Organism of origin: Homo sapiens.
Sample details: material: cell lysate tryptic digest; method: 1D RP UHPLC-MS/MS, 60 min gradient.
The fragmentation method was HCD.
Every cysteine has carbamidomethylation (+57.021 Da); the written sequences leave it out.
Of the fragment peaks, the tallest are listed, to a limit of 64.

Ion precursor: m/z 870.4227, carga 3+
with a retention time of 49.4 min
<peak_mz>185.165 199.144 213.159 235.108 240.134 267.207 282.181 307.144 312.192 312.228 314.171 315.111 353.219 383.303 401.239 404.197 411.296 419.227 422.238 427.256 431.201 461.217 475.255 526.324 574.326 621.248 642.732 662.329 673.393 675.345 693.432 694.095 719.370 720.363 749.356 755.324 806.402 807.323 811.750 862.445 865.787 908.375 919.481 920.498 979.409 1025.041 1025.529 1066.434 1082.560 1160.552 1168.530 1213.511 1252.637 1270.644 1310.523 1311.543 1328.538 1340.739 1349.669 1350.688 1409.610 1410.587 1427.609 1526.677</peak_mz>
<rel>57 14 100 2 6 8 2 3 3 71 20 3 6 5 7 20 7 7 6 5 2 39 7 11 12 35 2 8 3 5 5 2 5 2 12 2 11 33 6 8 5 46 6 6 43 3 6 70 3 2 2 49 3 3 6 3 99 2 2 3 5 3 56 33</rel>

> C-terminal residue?
The residue is lysine (K).

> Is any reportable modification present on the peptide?
The answer is no.

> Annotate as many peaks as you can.
307.14,y2 +CK
404.20,y3 +P
461.22,y4 +G
621.25,y5 +C
807.32,y6 +W
908.38,y7 +T
979.41,y8 +A
1066.43,y9 +S
1213.51,y10 +F
1328.54,y11 +D
1427.61,y12 +V
1526.68,y13 +V
314.17,b3 +EAL
1310.52,y11-H2O
1409.61,y12-H2O
1410.59,y12-NH3
755.32,y13-NH3++
185.17,internal LV-CO
199.14,internal VV
213.16,internal LV
235.11,internal FS
312.23,internal LVV
315.11,internal CGP
411.30,internal LVVV

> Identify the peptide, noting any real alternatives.
EALDAAGDKLVVVDFSATWCGPCK
ID confidence: 0.98

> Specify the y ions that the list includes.
y2, y3, y4, y5, y6, y7, y8, y9, y10, y11, y12 and y13.

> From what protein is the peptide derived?
Thioredoxin (TXN, P10599), residues 13 to 36.

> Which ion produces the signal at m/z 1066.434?
m/z 1066.434 corresponds to y9, i.e. the last 9 residues (SATWCGPCK), charge 1+.

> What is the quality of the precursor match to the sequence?
The calculated value is m/z 870.4173, and the resulting error is +6.2 ppm.